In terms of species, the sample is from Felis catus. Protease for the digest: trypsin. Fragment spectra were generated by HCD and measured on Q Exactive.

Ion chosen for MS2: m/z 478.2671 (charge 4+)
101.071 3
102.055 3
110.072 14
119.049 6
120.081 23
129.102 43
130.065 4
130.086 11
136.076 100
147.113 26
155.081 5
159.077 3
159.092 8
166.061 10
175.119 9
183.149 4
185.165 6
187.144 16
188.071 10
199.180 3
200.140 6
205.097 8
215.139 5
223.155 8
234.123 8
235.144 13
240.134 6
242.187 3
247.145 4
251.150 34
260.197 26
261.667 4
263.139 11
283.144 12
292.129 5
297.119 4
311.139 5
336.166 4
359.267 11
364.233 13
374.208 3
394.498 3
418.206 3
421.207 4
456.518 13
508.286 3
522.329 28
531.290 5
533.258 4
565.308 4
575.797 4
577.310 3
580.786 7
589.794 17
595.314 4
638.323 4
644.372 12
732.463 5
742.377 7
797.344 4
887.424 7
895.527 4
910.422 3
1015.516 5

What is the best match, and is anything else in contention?
* IHIGSSYEKYPLYVLK	almost certain

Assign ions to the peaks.
102.06: imm(E), 110.07: imm(H), 129.10: y1-H2O, 130.09: y1-NH3, 136.08: imm(Y), 147.11: y1, 223.16: a2, 235.14: int(YV-CO), 242.19: y2-H2O, 251.15: b2, 260.20: y2, 261.67: y4 2+, 263.14: int(YV), 359.27: y3, 364.23: b3, 374.21: int(YPL), 421.21: int(YEK), 508.29: b5, 522.33: y4, 577.31: b6-H2O, 580.79: b10-H2O 2+, 589.79: b10 2+, 595.31: b6, 638.32: b11 2+, 732.46: y6, 887.42: b8, 895.53: y7, 1015.52: b9

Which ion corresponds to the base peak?
m/z 136.076 = imm(Y); the immonium ion of tyrosine.

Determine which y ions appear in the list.
y1, y2, y3, y4, y6 and y7.

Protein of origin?
Peptidase M14 domain-containing protein (CPB2, A0ABI7ZPC8), residues 147 to 162.

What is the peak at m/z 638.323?
The ion observed at m/z 638.323 is b11 2+. It represents the first 11 residues (IHIGSSYEKYP), charge 2+.